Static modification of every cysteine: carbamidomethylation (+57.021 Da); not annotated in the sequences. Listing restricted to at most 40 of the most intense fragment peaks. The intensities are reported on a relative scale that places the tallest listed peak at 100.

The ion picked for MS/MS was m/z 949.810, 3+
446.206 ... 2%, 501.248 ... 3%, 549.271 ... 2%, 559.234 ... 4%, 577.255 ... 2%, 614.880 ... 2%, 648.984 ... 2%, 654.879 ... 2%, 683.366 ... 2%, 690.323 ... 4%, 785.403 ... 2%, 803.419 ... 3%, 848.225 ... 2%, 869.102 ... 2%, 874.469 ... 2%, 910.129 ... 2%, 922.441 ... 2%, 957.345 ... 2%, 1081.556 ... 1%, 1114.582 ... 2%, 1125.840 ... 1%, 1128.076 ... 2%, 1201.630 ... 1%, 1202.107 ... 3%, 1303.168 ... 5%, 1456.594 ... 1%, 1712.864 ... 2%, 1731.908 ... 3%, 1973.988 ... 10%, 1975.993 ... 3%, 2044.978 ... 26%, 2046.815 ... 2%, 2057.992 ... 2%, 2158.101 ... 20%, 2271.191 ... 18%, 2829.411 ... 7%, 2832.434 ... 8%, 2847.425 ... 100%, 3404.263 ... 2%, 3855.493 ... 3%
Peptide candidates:
- MINSMLLANEFINELPKGETPQETK (prob. 0.90)
Chemical formula: C124H203N31O41S2
Calculated mass: 2846.4194 Da
Explained intensity: 76%
Backbone bonds with an ion: 6 of 24
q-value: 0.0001
From protein: Peptidase T (pepT, A0A1M5PV13)
Location: 233-257
Species: Flavobacterium johnsoniae
Precursor neutral mass: 2846.408 Da
Labelled peaks: 446.206 -> b4 | 549.271 -> y10-NH3(2+) | 559.234 -> b5-H2O | 577.255 -> b5 | 690.323 -> b6 | 785.403 -> b7-H2O | 803.419 -> b7 | 874.469 -> b8 | 1114.582 -> y10 | 1201.630 -> y21(2+) | 1712.864 -> y15-H2O | 1973.988 -> y17 | 2044.978 -> y18 | 2158.101 -> y19 | 2271.191 -> y20 | 2847.425 -> prec

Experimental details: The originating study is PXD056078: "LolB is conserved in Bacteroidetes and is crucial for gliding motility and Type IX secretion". Sample species: Flavobacterium johnsoniae. Proteolytic enzyme: trypsin. The mass spectrometer used for acquisition was timsTOF Pro.